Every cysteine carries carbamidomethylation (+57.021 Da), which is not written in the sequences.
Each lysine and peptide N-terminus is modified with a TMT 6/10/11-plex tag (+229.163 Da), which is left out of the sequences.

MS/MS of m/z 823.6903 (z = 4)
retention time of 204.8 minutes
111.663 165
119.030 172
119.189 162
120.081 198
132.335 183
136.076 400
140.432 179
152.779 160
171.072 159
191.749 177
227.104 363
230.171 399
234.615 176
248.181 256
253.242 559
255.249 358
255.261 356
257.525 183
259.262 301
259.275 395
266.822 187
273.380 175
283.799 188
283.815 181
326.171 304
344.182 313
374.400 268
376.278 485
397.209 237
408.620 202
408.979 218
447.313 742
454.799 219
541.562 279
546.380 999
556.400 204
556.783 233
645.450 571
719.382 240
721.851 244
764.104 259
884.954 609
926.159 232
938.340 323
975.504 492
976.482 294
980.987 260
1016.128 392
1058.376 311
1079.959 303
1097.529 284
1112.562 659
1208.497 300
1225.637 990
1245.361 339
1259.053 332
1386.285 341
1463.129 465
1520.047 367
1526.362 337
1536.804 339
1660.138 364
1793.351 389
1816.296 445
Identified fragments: 376.278: y1; 447.313: y2; 546.380: y3; 645.450: y4; 975.504: b7; 1112.562: b8; 556.783: b8²⁺; 1225.637: b9; 884.954: b14²⁺; 326.171: PEV internal; 397.209: PEVA internal; 120.081: F immonium; 136.076: Y immonium; 230.171: whole tag
Suggested sequence: IMSGELDHLPEVAFYMVGGIEEVVAK (probable, 90%)
Mods: only the fixed ones | Monoisotopic mass: 3290.7337 Da | Precursor error: -0.5 ppm | Matched intensity: 34% | Bond coverage: 8 of 25 | Observed mass: 3290.732 Da | Order not shown by the fragments: I1-D7, P10-F14, Y15-E22

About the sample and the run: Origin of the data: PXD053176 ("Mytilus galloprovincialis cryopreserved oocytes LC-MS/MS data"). Sample species: Mytilus galloprovincialis. Sample conditions: material: oocytes; multiplexed conditions: seawater control, DMSO 1.5 M, ethylene glycol 1.5 M, each cryoprotectant with flash freezing or monitored slow freezing; fraction: 6. Cleaved with trypsin. Instrument: LTQ Orbitrap Elite.